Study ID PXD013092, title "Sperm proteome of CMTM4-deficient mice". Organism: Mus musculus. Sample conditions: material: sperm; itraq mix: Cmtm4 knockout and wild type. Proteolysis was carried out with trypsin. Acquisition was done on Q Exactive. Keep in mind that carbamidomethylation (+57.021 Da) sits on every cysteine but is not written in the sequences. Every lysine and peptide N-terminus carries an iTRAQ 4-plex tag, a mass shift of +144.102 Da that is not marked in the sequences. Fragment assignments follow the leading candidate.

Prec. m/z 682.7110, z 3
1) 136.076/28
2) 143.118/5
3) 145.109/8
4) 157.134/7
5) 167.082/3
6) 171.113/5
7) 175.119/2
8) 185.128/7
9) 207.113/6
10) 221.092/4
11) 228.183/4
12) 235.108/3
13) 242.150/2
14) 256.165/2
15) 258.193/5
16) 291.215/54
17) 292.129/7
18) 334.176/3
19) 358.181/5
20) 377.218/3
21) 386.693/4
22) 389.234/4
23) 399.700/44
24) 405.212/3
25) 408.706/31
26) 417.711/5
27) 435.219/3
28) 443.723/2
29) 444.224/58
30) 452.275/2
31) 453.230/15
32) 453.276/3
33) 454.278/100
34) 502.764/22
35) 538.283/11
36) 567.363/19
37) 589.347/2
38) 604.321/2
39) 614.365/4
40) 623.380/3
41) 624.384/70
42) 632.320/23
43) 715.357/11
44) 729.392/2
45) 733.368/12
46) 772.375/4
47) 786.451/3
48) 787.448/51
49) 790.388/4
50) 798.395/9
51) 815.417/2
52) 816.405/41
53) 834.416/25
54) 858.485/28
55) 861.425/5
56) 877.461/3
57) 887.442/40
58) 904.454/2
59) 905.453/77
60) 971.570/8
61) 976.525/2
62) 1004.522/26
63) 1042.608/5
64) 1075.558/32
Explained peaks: 454.28 y2; 905.45 b7; 624.38 y4; 291.22 y1; 787.45 y5; 816.41 b6-H2O; 887.44 b7-H2O; 1075.56 b9; 136.08 imm(Y); 858.49 y6; 1004.52 b8; 834.42 b6; 632.32 b4; 567.36 y3; 733.37 b5; 715.36 b5-H2O; 971.57 y7; 145.11 intact tag; 185.13 int(AL); 157.13 int(AL-CO); 292.13 int(AYG); 207.11 int(AY-CO); 1042.61 y8; 143.12 int(AV-CO); 171.11 int(AV); 258.19 b1; 389.23 b2; 221.09 int(YG); 235.11 int(AY); 405.21 int(LAYG); 334.18 int(YGI); 877.46 a7; 256.17 int(ALA); 976.53 a8; 604.32 a4; 242.15 int(AVA)
Interpretation: LMNETTAVALAYGIYK - 99%
Modifications: only the fixed ones
Elemental formula: C88[13C]6H152N20[15N]2O26S
Cleavages seen: 14 of 15
Observed mass: 2045.111 Da